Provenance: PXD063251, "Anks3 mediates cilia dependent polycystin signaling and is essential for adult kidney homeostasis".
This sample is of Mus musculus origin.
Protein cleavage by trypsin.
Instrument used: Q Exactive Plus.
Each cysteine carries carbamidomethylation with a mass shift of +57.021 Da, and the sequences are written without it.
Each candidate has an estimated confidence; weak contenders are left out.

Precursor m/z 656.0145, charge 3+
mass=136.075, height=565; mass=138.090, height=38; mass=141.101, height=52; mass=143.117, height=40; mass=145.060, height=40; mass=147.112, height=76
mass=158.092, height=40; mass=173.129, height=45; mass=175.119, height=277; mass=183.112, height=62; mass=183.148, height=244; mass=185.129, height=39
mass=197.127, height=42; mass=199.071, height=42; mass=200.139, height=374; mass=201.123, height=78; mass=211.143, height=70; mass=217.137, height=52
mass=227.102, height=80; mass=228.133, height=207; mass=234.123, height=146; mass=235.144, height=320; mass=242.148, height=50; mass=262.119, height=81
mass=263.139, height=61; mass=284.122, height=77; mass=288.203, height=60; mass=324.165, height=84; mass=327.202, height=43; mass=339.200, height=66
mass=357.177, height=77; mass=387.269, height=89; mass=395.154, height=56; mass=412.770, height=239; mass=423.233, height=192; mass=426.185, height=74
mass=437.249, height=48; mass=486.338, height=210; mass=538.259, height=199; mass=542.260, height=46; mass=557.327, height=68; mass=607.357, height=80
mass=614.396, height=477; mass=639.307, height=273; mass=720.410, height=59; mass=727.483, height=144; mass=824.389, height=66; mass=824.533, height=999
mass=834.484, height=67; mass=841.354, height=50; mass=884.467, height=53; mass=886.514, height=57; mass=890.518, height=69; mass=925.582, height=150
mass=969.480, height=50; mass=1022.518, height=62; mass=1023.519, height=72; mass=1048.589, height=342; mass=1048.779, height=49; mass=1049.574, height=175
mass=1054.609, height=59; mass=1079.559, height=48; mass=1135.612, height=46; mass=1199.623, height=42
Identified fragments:
175.119  y1 +R
288.203  y2 +L
387.269  y3 +V
486.338  y4 +V
614.396  y5 +Q
727.483  y6 +I
824.533  y7 +P
412.770  y7^2
925.582  y8 +T
228.133  b2 +NL
357.177  b3 +E
542.260  b5 +QG
639.307  b6 +P
158.092  y1-NH3
200.139  a2
145.060  internal GS
183.148  internal PI-CO
211.143  internal PI
227.102  internal PE
242.148  internal IQ
284.122  internal GPE
327.202  internal QVV
339.200  internal PIQ
Top hit: NLEQGPEGSETPIQVVLR
Estimated probability: 99%
Mods: none; Mass error: +2.5 ppm; Explained intensity: 53%; Backbone bonds with an ion: 12 of 17; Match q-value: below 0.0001; Protein: Kinesin-like protein KIF12 (Kif12, Q9D2Z8); Measured neutral mass: 1965.022 Da; Order not shown by the fragments: N1-L2, Q4-G5, E7-E10